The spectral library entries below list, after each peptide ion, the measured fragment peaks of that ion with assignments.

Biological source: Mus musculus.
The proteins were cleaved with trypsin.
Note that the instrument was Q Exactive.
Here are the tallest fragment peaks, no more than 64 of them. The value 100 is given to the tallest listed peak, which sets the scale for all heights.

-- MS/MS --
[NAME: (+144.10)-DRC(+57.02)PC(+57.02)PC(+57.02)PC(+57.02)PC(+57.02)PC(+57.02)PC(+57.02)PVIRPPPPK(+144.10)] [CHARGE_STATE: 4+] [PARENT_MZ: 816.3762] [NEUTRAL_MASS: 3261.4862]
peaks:
[258.090, 100]
[230.096, 92]
[531.723, 54]
[1144.730, 42] = y9
[1401.814, 36] = y11
[417.179, 31] = b5(2+)
[403.182, 30]
[742.342, 30]
[679.426, 28] = y5
[485.320, 27] = y3
[545.721, 25] = b7(2+)
[701.411, 23] = y11(2+)
[500.216, 23]
[418.121, 22] = internal C(+57.02)PC(+57.02)
[291.214, 20] = y1
[371.674, 19]
[999.422, 18]
[572.869, 17] = y9(2+)
[660.265, 17]
[133.043, 16] = imm. C(cam)
[487.179, 14]
[515.172, 14] = internal C(+57.02)PC(+57.02)P
[1062.439, 13] = a7
[388.267, 13] = y2
[723.397, 13] = internal PC(+57.02)PVIR
[805.357, 12] = a5
[475.291, 12]
[781.428, 10] = y12(2+)
[582.373, 10] = y4
[835.530, 10] = y6
[833.350, 9] = b5
[167.081, 9]
[652.884, 9] = y10(2+)
[477.292, 9]
[628.759, 9]
[474.219, 8]
[559.241, 8] = b3-NH3
[1320.529, 8]
[424.164, 7]
[416.236, 7] = b2
[829.950, 7] = y13(2+)
[1090.438, 7] = b7
[1658.906, 7] = y13
[674.267, 7] = b9(2+)
[948.612, 7] = y7
[355.143, 7] = internal PC(+57.02)P
[1256.506, 7]
[145.108, 6] = cleaved tag
[1319.524, 6]
[980.474, 6]
[420.202, 6]
[466.314, 6] = internal PVIR
[454.212, 6] = internal PC(+57.02)PV
[485.259, 6]
[1304.759, 5] = y10
[241.064, 5]
[260.136, 5] = b1
[289.212, 5]
[602.762, 5]
[465.707, 5] = b6(2+)
[323.166, 4]
[1129.619, 4]
[337.164, 4] = b4(2+)
[171.058, 4]
Assignment confidence: near certain

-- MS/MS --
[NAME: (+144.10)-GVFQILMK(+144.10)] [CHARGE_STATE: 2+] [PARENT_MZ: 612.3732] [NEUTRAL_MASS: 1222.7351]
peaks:
[291.215, 100] = y1
[576.326, 91] = b4
[422.255, 79] = y2
[535.340, 74] = y3
[301.199, 62] = b2
[1079.641, 43]
[448.268, 42] = b3
[273.204, 42] = a2
[648.423, 42] = y4
[202.130, 40] = b1
[689.411, 38] = b5
[404.299, 33]
[923.550, 31] = y6
[145.108, 29] = cleaved tag
[420.273, 25] = a3
[276.134, 22] = internal FQ
[590.400, 21]
[802.497, 18] = b6
[759.455, 17] = y5-NH3
[548.332, 17] = a4
[776.483, 16] = y5
[520.274, 15]
[120.081, 14] = imm. F
[965.564, 14]
[703.484, 13]
[258.193, 12]
[1078.647, 12]
[603.862, 12] = prec-NH3(2+)
[465.295, 12]
[174.135, 11] = a1
[175.119, 10]
[389.235, 9]
[702.378, 8]
[661.418, 8] = a5
[503.367, 7]
[834.526, 7]
[647.351, 7]
[110.071, 7]
[1022.621, 7] = y7
[633.359, 6]
[136.076, 6]
[492.282, 6]
[758.472, 6]
[228.182, 6]
[545.308, 6]
[230.198, 5]
[907.506, 5]
[389.215, 5]
[375.202, 5] = internal VFQ
[432.220, 4]
[760.443, 4]
[165.102, 4]
[245.131, 4] = internal LM
[1062.607, 4]
[214.154, 4] = internal QI-CO
[263.087, 4]
[445.193, 4]
[1035.599, 4]
[242.150, 4] = internal QI
[246.193, 3]
[720.392, 3]
[575.326, 3]
[355.233, 3] = internal QIL
[517.316, 3]
Assignment confidence: near certain

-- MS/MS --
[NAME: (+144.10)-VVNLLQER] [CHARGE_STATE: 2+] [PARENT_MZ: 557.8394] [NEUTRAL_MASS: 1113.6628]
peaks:
[970.564, 100]
[426.283, 87]
[871.500, 81] = y7
[175.119, 61] = y1
[145.108, 58] = cleaved tag
[772.431, 41] = y6
[244.177, 37] = b1
[444.295, 30]
[857.451, 27]
[457.289, 22] = b3
[216.182, 22] = a1
[570.373, 22] = b4
[545.305, 19] = y4
[428.261, 18]
[728.394, 17]
[357.262, 15]
[658.388, 14] = y5
[499.299, 14]
[136.076, 13]
[516.314, 13]
[291.215, 13]
[274.152, 13]
[110.071, 13]
[956.535, 12]
[158.092, 12] = y1-NH3
[539.368, 12]
[120.081, 11]
[841.479, 9]
[577.347, 9]
[843.451, 8]
[478.279, 8]
[246.157, 8]
[258.193, 7]
[755.402, 7] = y6-NH3
[159.086, 6]
[539.295, 6]
[397.183, 6]
[882.471, 6]
[163.118, 6]
[416.299, 6]
[542.378, 6] = a4
[343.246, 6] = b2
[230.198, 6]
[415.194, 6] = y3-NH3
[599.318, 6]
[482.273, 6]
[287.135, 6] = y2-NH3
[313.187, 5]
[320.160, 5]
[327.202, 5] = internal VNL
[432.223, 5] = y3
[408.187, 5]
[159.092, 5]
[269.124, 5]
[450.283, 5]
[387.236, 5]
[690.433, 5]
[549.321, 5] = prec-NH3(2+)
[637.369, 5]
[538.299, 5]
[612.384, 4]
[214.119, 4]
[529.387, 4]
[953.540, 4]
Assignment confidence: near certain